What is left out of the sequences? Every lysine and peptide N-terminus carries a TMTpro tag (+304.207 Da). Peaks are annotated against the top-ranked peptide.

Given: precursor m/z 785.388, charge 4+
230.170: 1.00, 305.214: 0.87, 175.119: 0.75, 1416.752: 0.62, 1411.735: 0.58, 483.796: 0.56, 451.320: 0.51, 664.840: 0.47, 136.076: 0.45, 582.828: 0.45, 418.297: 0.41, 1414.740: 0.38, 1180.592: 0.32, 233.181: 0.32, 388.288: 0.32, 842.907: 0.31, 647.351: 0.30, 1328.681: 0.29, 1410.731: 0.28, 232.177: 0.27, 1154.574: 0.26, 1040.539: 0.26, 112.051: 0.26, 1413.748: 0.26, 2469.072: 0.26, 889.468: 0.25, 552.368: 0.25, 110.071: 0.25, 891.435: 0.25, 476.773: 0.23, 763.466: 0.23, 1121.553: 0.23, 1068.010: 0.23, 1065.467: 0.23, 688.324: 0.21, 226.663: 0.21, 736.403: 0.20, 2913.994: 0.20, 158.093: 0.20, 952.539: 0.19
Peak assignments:
y1-NH3	158.09
y1	175.12
cleaved tag	305.21
y5^2+	476.77
b3^2+	483.80
y9^2+	664.84
y13^2+	842.91
y14^2+	891.44
y5	952.54
y9	1328.68
Possible identities: {"KNDM[+15.9949]DEPPSGDFGGDEEKSR": "90%"}
Calculated mass: 3137.5393 Da
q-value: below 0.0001
Source protein: Chromodomain-helicase-DNA-binding protein 4 (CHD4, Q14839)
Taxon: Homo sapiens
Order not shown by the fragments: K1-D3, M4-E6, P8-D11, F12-D15, E16-S19

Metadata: This sample is of Homo sapiens origin. The sample: strain: LNCaP; material: nuclear lysate. For digestion, trypsin was used. The instrument was Orbitrap Exploris 480, and the fragmentation method was HCD.